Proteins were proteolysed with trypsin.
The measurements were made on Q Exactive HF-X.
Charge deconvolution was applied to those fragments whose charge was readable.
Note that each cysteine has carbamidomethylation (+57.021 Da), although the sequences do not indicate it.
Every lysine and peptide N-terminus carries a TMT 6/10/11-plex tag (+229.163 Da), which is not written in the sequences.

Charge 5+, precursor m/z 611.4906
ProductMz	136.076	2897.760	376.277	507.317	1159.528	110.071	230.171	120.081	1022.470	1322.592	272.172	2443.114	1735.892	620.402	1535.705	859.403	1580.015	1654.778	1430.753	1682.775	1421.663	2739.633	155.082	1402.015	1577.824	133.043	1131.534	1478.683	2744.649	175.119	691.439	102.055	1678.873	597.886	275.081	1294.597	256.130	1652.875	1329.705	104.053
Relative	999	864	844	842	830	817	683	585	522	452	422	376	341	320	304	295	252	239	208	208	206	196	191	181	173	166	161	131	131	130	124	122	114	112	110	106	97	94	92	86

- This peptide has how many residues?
  Its length is 22 residues.

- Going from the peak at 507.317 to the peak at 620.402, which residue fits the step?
  It works out to 113.085, which fits leucine or isoleucine (L/I) (residue mass 113.084).

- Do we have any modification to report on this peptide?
  Negative.

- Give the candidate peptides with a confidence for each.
  YYSSEYHYVGGFYGGCNEALMK (firm)

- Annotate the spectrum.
  102.055 immonium E
104.053 immonium M
110.071 immonium H
120.081 immonium F
133.043 immonium C(cam)
136.076 immonium Y
230.171 intact tag
275.081 internal CN
376.277 y1
507.317 y2
620.402 y3
691.439 y4
859.403 b5
1022.470 b6
1131.534 a7
1159.528 b7
1294.597 a8
1322.592 b8
1421.663 b9
1478.683 b10
1535.705 b11
1654.778 a12
1682.775 b12

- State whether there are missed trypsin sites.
  There are none.

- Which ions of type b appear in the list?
  b5, b6, b7, b8, b9, b10, b11 and b12.

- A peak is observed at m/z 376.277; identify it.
  Assignment for m/z 376.277: y1, i.e. the last residue (K), charge 1+.

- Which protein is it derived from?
  Dipeptidyl peptidase 1 (CTSC, P53634), residues 340 to 361.